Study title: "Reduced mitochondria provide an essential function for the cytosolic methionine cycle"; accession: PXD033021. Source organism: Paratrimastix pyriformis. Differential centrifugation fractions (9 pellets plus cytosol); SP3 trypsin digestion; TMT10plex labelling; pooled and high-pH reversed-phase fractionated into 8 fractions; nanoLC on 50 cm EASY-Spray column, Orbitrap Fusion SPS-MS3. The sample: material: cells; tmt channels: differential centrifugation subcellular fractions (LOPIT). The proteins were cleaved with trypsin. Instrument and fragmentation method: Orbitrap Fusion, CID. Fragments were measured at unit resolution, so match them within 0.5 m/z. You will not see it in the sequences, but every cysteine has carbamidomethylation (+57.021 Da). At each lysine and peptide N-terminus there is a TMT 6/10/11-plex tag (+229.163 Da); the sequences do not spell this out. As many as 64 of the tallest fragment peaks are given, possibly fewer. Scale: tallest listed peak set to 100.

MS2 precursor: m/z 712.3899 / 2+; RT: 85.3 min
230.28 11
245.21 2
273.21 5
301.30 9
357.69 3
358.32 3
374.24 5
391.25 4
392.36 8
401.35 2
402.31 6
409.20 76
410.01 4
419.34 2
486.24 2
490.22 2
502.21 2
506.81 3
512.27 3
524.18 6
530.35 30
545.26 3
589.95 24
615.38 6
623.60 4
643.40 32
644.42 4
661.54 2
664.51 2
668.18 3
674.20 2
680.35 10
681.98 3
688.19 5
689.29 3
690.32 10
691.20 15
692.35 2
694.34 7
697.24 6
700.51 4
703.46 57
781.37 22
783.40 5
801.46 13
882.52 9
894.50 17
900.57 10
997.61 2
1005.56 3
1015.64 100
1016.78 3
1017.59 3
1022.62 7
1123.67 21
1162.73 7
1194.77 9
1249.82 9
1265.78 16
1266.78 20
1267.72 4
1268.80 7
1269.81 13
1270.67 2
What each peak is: 409.20 y3 | 524.18 y4 | 781.37 y7 | 894.50 y8 | 1022.62 y9 | 1123.67 y10 | 301.30 b1 | 402.31 b2 | 530.35 b3 | 643.40 b4 | 801.46 b6 | 900.57 b7 | 1015.64 b8 | 1162.73 b9 | 1249.82 b10 | 245.21 y2-NH3 | 1005.56 y9-NH3 | 783.40 b6-H2O | 882.52 b7-H2O | 997.61 b8-H2O | 273.21 a1 | 374.24 a2 | 615.38 a4 | 703.46 p-H2O^2+ | 410.01 y3 isotope | 644.42 b4 isotope | 1016.78 b8 isotope
First choice: ATQIASVDFSR
ID confidence: secure
Other possibilities: -
Modifications: only the fixed ones; Precursor mass error: -1.2 ppm; Explained intensity: 68%; Bonds covered: 9 of 10; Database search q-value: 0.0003